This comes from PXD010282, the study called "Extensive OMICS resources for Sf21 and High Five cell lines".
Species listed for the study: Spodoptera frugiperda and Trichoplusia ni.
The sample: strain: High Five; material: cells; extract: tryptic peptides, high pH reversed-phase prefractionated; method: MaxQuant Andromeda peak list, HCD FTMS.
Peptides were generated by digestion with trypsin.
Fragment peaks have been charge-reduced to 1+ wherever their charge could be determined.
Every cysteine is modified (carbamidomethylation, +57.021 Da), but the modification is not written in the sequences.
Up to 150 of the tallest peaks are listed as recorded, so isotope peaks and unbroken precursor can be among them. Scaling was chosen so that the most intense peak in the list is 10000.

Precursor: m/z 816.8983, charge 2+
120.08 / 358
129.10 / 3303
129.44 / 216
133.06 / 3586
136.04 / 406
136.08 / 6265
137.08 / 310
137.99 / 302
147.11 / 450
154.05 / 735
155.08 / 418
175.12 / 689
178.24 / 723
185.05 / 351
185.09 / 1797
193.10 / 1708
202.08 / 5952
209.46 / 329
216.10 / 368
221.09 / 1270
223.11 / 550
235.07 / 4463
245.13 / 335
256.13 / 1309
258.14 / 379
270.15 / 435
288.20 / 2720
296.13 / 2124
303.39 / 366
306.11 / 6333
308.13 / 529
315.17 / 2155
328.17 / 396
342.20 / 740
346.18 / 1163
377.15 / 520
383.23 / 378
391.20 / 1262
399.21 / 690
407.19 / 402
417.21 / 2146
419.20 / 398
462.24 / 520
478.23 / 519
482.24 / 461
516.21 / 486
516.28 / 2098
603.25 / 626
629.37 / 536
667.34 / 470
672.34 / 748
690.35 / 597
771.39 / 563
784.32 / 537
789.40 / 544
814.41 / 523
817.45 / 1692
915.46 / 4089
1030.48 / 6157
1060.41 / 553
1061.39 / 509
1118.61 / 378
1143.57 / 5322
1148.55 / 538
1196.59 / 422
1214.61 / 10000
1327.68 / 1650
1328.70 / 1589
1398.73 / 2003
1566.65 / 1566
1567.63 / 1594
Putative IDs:
* SM(ox)ALALDTFYTDLR (0.99)
Mods: oxidation on M2 | Chemical formula: C72H113N17O24S | Theoretical neutral mass: 1631.7865 Da | Backbone bonds with an ion: 10 of 13 | Neutral mass: 1631.782 Da
Explained peaks:
120.08  imm. F
136.08  imm. Y
137.08  imm. Y+i
175.12  y1
235.07  b2
288.20  y2
306.11  b3
391.20  a4
419.20  b4
667.34  y5
814.41  y6
915.46  y7
1030.48  y8
1143.57  y9
1196.59  y10-H2O
1214.61  y10
1327.68  y11
1398.73  y12